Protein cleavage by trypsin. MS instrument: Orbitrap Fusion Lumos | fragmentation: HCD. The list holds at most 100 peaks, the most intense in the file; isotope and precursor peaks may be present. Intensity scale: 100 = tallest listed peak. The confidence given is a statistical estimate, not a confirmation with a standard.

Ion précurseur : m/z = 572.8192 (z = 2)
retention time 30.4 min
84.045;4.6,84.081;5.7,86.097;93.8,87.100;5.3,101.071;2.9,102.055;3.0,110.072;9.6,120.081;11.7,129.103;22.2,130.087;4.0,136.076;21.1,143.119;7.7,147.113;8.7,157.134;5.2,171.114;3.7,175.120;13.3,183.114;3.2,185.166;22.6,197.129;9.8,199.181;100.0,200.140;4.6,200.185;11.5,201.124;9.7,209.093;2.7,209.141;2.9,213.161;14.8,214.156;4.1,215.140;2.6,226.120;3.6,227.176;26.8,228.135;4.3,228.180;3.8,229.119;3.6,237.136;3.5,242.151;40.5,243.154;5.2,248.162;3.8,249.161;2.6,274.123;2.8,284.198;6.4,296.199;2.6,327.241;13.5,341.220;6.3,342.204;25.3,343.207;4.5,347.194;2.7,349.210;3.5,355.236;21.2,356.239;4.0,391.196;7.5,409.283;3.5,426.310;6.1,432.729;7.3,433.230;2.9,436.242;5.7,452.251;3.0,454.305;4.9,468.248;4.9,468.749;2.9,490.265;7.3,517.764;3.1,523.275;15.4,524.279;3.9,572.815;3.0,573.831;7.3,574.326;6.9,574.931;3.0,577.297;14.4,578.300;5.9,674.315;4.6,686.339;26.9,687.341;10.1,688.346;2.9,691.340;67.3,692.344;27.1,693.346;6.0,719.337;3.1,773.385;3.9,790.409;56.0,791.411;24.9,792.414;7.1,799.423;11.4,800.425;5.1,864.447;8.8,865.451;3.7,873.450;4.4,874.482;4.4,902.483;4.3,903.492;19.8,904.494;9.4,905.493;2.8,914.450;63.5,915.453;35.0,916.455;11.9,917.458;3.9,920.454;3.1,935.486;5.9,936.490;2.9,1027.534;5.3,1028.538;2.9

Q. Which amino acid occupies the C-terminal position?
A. Arginine (R)

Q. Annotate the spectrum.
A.
  175.12 y1
  391.20 y3
  490.27 y4
  577.30 y5
  691.34 y6
  790.41 y7
  903.49 y8
  452.25 y8++
  242.15 b3
  355.24 b4
  454.31 b5
  674.32 y6-NH3
  773.39 y7-NH3
  101.07 a2
  214.16 a3
  327.24 a4
  426.31 a5
  284.20 internal-GLL
  86.10 immonium L/I
  87.10 immonium L/I M+1
  243.15 b3 M+1
  356.24 b4 M+1
  578.30 y5 M+1
  692.34 y6 M+1
  693.35 y6 M+2
  791.41 y7 M+1
  792.41 y7 M+2
  904.49 y8 M+1
  905.49 y8 M+2

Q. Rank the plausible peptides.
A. AGLLVNSVTDR
Estimated probability: 0.99

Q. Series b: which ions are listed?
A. b3, b4 and b5.

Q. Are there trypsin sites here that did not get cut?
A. The peptide contains none.

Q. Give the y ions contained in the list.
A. y1, y3, y4, y5, y6, y7 and y8.